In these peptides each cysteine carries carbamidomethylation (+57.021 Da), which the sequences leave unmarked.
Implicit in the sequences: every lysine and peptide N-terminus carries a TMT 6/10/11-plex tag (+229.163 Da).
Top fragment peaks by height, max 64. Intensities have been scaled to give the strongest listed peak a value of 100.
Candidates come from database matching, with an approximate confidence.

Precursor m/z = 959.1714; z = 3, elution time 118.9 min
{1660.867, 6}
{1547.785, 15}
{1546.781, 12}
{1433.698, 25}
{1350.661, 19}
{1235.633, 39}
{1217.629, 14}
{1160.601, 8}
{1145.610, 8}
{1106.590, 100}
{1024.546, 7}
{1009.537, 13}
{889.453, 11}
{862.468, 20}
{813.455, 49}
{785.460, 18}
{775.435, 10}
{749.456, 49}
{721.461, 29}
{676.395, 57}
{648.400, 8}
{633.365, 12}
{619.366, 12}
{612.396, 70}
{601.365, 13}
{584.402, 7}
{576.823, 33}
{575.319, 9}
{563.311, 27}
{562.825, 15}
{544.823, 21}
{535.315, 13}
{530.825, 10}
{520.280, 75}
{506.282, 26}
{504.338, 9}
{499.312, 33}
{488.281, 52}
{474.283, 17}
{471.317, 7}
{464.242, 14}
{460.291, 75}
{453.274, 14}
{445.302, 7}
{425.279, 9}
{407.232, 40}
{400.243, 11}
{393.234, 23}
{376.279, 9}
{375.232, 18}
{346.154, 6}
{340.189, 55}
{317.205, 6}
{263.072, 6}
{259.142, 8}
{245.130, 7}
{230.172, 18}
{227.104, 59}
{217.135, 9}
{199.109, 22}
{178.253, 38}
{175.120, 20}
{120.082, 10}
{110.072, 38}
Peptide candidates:
1. SM(ox)VLHPELLLM(ox)DEPFSSLDALTR [very strong]
PTMs: oxidation on M2 and oxidation on M11; Elemental formula: C124[13C]4H208N29[15N]O40S2; Calculated mass: 2874.4710 Da; Precursor error: +7.4 ppm; Intensity explained: 75%; Cleavages seen: 17 of 22; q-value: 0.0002; Neutral mass: 2874.492 Da; Order not shown by the fragments: P6-E7, L10-M11, S17-L18, A20-T22
Fragment ions:
{1660.867, 6} = unknown
{1547.785, 15} = y14-CH4SO M+1
{1546.781, 12} = y14-CH4SO
{1433.698, 25} = y13-CH4SO
{1350.661, 19} = y12
{1235.633, 39} = y11
{1217.629, 14} = y11-H2O
{1160.601, 8} = unknown
{1145.610, 8} = unknown
{1106.590, 100} = y10
{1024.546, 7} = unknown
{1009.537, 13} = y9
{889.453, 11} = unknown
{862.468, 20} = y8
{813.455, 49} = b5
{785.460, 18} = a5
{775.435, 10} = y7
{749.456, 49} = b5-CH4SO
{721.461, 29} = unknown
{676.395, 57} = b4
{648.400, 8} = a4
{633.365, 12} = b9 2+
{619.366, 12} = unknown
{612.396, 70} = b4-CH4SO
{601.365, 13} = unknown
{584.402, 7} = unknown
{576.823, 33} = b8 2+
{575.319, 9} = y5
{563.311, 27} = b3
{562.825, 15} = unknown
{544.823, 21} = unknown
{535.315, 13} = a3
{530.825, 10} = unknown
{520.280, 75} = b7 2+
{506.282, 26} = unknown
{504.338, 9} = unknown
{499.312, 33} = b3-CH4SO
{488.281, 52} = unknown
{474.283, 17} = unknown
{471.317, 7} = unknown
{464.242, 14} = b2
{460.291, 75} = y4
{453.274, 14} = PELL internal
{445.302, 7} = unknown
{425.279, 9} = unknown
{407.232, 40} = b5 2+
{400.243, 11} = b2-CH4SO
{393.234, 23} = unknown
{376.279, 9} = unknown
{375.232, 18} = unknown
{346.154, 6} = unknown
{340.189, 55} = PEL internal
{317.205, 6} = b1
{263.072, 6} = M(ox)D internal
{259.142, 8} = y2-NH3
{245.130, 7} = PF internal
{230.172, 18} = intact tag
{227.104, 59} = PE internal
{217.135, 9} = PF-CO internal
{199.109, 22} = PE-CO internal
{178.253, 38} = unknown
{175.120, 20} = y1
{120.082, 10} = Imm-F
{110.072, 38} = Imm-H

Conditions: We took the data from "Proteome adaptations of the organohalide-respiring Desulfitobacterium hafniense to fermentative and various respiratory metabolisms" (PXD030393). The sample was prepared from Desulfitobacterium hafniense DCB-2. Sample details: strain: DCB-2; material: cells; extract: OFF-Gel peptide fraction; fraction: 01. Proteins were proteolysed with trypsin. The mass spectrometer used was Orbitrap Fusion Lumos, with HCD as the fragmentation method.